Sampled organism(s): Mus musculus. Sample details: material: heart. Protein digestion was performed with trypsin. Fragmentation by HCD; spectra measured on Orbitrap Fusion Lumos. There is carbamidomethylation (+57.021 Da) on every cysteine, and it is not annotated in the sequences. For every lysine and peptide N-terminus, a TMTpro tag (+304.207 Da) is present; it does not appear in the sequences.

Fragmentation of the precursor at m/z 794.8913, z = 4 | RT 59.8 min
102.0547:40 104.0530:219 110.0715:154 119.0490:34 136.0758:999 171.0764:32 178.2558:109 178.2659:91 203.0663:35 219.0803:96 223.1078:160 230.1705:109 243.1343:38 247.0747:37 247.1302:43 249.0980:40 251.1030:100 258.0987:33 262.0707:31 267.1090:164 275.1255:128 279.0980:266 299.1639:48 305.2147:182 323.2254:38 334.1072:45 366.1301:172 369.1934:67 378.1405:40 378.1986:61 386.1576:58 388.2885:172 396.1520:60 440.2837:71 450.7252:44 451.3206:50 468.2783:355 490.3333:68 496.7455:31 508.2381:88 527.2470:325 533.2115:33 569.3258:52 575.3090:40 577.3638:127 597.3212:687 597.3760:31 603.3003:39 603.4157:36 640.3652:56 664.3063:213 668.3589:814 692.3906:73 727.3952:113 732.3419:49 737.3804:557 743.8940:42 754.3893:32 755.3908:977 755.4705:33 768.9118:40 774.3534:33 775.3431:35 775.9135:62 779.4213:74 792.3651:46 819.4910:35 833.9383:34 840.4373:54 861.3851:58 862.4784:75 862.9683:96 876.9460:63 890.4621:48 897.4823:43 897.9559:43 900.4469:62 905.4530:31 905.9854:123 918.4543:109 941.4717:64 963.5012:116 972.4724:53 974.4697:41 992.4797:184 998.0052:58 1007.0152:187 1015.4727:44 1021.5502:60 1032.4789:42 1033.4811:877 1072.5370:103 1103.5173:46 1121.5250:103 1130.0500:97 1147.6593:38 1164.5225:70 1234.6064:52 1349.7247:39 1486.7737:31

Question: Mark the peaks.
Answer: Y immonium (136.0758); b(4)+ (755.3908); b(6)+ (1033.4811); b(3)+ (668.3589); b(2)+ (597.3212); b(4)-H2O+ (737.3804); b(1)+ (468.2783); y(4)+ (527.2470); internal-YD (279.0980); M immonium (104.0530); y(5)+ (664.3063); y(15)++ (1007.0152); y(8)+ (992.4797); whole tag (305.2147); internal-SYD (366.1301); internal-HE (267.1090); internal-SY-CO (223.1078); H immonium (110.0715); internal-HH (275.1255); internal-SGK (577.3638); y(13)++ (905.9854); y(14)++ (963.5012); a(4)+ (727.3952); b(5)+ (918.4543); y(9)+ (1121.5250); y(16)++ (1072.5370); internal-SY (251.1030); y(17)++ (1130.0500); internal-MS (219.0803); y(12)++ (862.4784); internal-DSGK (692.3906); a(1)+ (440.2837); b(7)+ (1164.5225); internal-GK (490.3333); b(5)-H2O+ (900.4469); internal-HEE (396.1520); y(15)-H2O++ (998.0052); a(3)+ (640.3652); a(2)+ (569.3258); y(10)+ (1234.6064); a(5)+ (890.4621); y(6)+ (792.3651); y(9)-H2O+ (1103.5173); internal-DMS (334.1072); b(6)-H2O+ (1015.4727); internal-HH-CO (247.1302); y(8)-H2O+ (974.4697); E immonium (102.0547); internal-HE-H2O (249.0980); internal-HEE-H2O (378.1405); y(2)-H2O+ (243.1343); internal-DM (247.0747); internal-GKL (603.4157); internal-SD (203.0663); y(6)-NH3+ (775.3431); y(6)-H2O+ (774.3534); internal-HHEE (533.2115); y(8)++ (496.7455); y(7)+ (905.4530)

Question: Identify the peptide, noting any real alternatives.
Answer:
  YEASYDMSDSGKLESLQHHEEL	very high, 99%

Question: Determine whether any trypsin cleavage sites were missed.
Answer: Yes; the enzyme missed 1, after K12.

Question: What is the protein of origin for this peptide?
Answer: ATP-dependent 6-phosphofructokinase, platelet type (Pfkp, Q9WUA3), residues 763 to 784.